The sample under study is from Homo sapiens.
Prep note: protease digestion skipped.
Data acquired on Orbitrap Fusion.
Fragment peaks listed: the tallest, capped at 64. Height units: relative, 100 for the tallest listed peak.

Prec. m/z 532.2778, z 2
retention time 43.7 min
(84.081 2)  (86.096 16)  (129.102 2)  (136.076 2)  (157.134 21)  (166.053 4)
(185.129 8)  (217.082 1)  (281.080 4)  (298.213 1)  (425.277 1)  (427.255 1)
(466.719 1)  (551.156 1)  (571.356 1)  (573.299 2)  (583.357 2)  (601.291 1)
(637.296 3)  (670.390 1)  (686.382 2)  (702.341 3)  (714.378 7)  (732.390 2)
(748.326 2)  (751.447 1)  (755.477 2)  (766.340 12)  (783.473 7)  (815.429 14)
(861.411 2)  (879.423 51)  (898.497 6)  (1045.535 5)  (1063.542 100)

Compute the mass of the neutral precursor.
(m/z − 1.00728) × 2 = 1062.541 Da.

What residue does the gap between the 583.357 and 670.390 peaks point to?
Gap 87.033: serine (S), residue mass 87.032.

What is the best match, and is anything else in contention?
1. AILERSIDM[Oxidation], almost certain

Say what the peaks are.
ion	m/z
y1	166.053
y2	281.080
y5	637.296
y6	766.340
y7	879.423
b2	185.129
b3	298.213
b4	427.255
b5	583.357
b6	670.390
b7	783.473
b8	898.497
y2-CH4SO	217.082
y5-CH4SO	573.299
y6-CH4SO	702.341
y6-H2O	748.326
y7-CH4SO	815.429
y7-H2O	861.411
a2	157.134
a7	755.477
parent	1063.542
Imm-L/I	86.096

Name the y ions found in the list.
y1, y2, y5, y6 and y7.

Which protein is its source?
Myelin expression factor 2 (MYEF2, Q9P2K5), residues 493 to 501.

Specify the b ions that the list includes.
b2, b3, b4, b5, b6, b7 and b8.